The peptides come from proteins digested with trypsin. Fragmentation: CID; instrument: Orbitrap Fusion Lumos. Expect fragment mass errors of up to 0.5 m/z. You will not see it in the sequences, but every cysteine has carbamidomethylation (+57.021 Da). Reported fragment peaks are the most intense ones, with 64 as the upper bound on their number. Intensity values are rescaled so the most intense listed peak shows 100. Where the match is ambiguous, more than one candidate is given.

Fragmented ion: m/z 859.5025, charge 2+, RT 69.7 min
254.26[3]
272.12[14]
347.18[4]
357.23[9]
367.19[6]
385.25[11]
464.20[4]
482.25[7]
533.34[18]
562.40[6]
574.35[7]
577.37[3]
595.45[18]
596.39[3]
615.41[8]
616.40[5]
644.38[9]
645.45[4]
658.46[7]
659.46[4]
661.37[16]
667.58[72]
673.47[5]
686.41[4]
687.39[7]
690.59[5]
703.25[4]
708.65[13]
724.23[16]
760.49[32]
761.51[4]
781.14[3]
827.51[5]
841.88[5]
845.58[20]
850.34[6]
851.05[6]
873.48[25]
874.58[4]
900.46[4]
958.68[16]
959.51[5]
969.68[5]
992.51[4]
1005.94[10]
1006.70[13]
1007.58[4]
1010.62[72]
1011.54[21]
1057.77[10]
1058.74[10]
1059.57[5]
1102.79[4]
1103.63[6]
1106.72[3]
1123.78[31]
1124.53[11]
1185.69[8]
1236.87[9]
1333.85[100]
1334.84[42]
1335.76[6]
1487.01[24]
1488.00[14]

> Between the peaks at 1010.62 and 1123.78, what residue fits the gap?
The residue matching the gap of 113.16 is leucine or isoleucine (L/I), residue mass 113.08.

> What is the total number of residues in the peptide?
Residue count: 16.

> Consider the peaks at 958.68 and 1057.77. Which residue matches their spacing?
Observed 99.09, residue mass 99.07, matched to valine (V).

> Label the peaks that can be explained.
347.18 y3 +DGR, 533.34 y5 +SV, 661.37 y6 +Q, 760.49 y7 +V, 873.48 y8 +L, 1010.62 y9 +H, 1123.78 y10 +L, 562.40 y10++, 1236.87 y11 +I, 1333.85 y12 +P, 667.58 y12++, 724.23 y13++ +L, 272.12 b3 +SAL, 385.25 b4 +L, 482.25 b5 +P, 595.45 b6 +I, 708.65 b7 +L, 845.58 b8 +H, 958.68 b9 +L, 1057.77 b10 +V, 1185.69 b11 +Q, 1487.01 b14 +SVD, 644.38 y6-NH3, 992.51 y9-H2O, 1106.72 y10-NH3, 658.46 y12-H2O++, 254.26 b3-H2O, 367.19 b4-H2O, 577.37 b6-H2O, 690.59 b7-H2O, 827.51 b8-H2O, 357.23 a4, 596.39 b6 iso1, 645.45 y6-NH3 iso1, 761.51 y7 iso1, 874.58 y8 iso1, 959.51 b9 iso1, 1011.54 y9 iso1, 1334.84 y12 iso1, 1488.00 b14 iso1

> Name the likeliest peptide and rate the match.
* SALLPILHLVQSVDGR	99%

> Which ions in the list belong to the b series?
b3, b4, b5, b6, b7, b8, b9, b10, b11 and b14.